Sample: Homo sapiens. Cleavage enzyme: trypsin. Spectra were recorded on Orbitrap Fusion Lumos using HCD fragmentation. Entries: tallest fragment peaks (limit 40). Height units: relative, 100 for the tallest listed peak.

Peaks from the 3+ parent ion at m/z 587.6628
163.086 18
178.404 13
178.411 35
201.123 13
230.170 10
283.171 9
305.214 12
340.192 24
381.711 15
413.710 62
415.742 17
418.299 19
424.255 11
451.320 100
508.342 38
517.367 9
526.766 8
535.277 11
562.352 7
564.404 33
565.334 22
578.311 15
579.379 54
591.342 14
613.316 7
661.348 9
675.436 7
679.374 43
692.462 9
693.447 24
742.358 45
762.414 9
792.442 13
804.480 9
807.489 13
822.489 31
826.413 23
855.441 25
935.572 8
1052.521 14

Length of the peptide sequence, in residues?
Residue count: 9.

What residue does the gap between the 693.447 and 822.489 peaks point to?
Observed 129.042, residue mass 129.043, matched to glutamate (E).

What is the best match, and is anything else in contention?
[TMTpro]-IM[Oxidation]NM[Oxidation]IEEIK[TMTpro]
Probability correct: 0.99
Alternatives: none in contention

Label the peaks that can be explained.
451.320: y1
679.374: b3
564.404: y2
822.489: y4
693.447: y3
826.413: b4
565.334: b2
418.299: b1
305.214: cleaved tag
804.480: y4-18
762.414: b4-64
935.572: y5
675.436: y3-18

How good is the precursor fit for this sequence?
The deviation from the calculated m/z of 587.6643 is -2.5 ppm.